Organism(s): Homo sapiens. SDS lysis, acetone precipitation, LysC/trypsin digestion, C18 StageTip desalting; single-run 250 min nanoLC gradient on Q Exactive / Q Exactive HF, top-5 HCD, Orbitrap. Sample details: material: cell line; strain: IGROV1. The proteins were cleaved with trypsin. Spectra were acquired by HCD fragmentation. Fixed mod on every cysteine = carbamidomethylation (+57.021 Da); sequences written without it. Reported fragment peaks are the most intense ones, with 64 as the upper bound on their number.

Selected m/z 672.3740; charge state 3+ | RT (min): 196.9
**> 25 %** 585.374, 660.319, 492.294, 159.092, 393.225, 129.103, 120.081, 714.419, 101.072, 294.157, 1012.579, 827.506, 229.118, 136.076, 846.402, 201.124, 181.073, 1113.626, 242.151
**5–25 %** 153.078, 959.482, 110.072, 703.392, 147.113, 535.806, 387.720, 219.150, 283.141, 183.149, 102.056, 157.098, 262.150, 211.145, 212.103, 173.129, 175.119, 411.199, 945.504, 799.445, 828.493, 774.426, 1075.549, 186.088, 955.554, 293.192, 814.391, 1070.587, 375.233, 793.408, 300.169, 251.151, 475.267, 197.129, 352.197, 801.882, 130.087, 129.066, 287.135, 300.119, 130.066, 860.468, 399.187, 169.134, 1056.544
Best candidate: (carb)-HLVVPNAQTGQLEPLLSR
Estimated probability: 99%
PTMs: carbamylation on the N-terminus
Precursor mass error: +2.1 ppm
Explained intensity: 47%
Bond coverage: 15 of 17
Taxon: Homo sapiens
Neutral mass: 2014.100 Da
Labelled peaks:
ion	m/z
Imm-Q	101.072
Imm-E	102.056
Imm-H	110.072
a1	153.078
y1	175.119
b1	181.073
y2	262.150
internal PNA	283.141
internal QTG	287.135
y5++	293.192
b2	294.157
b6++	352.197
y3	375.233
b7++	387.720
b3	393.225
internal PNAQ	411.199
b4	492.294
y5	585.374
b6	703.392
y6	714.419
b7	774.426
y7	827.506
y8	955.554
y9	1012.579
y10	1113.626